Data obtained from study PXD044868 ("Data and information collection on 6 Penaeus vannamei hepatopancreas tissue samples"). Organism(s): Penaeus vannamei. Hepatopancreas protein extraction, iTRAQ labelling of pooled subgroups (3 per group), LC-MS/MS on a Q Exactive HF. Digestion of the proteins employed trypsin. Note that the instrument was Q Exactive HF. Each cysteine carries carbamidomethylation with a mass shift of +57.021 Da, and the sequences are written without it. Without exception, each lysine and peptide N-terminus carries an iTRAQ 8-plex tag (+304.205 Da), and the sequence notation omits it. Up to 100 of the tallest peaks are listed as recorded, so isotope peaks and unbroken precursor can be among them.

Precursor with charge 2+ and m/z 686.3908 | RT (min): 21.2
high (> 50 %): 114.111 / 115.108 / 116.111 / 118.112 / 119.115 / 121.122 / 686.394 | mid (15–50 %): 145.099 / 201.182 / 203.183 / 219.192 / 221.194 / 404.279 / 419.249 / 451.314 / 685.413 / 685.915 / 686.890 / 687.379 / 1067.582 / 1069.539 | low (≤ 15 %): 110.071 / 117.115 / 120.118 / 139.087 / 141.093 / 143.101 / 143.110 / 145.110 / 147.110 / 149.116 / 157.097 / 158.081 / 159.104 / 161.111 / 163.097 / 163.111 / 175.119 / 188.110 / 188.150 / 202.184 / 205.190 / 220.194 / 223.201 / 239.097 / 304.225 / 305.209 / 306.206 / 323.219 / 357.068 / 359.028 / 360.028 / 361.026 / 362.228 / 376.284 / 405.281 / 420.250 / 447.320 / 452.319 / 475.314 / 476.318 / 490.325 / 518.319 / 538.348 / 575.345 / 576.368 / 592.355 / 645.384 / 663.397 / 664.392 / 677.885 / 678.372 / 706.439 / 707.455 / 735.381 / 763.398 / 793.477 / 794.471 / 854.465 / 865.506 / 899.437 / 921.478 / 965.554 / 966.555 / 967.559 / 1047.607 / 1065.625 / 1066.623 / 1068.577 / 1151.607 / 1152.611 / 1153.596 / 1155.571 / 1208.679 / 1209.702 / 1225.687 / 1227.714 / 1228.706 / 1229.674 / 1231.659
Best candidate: NVGCSVK
Conf.: 0.75
Marked peaks: 114.111 = tag reporter, 115.108 = tag reporter, 116.111 = tag reporter, 118.112 = tag reporter, 121.122 = tag reporter, 119.115 = tag reporter, 686.394 = prec++, 686.890 = prec++ 13C, 451.314 = y1, 419.249 = b1, 305.209 = whole tag, 518.319 = b2, 117.115 = tag reporter, 854.465 = y5, 677.885 = prec-NH3++, 490.325 = a2, 575.345 = b3, 420.250 = b1 13C, 120.118 = tag reporter, 735.381 = b4, 452.319 = y1 13C, 921.478 = b6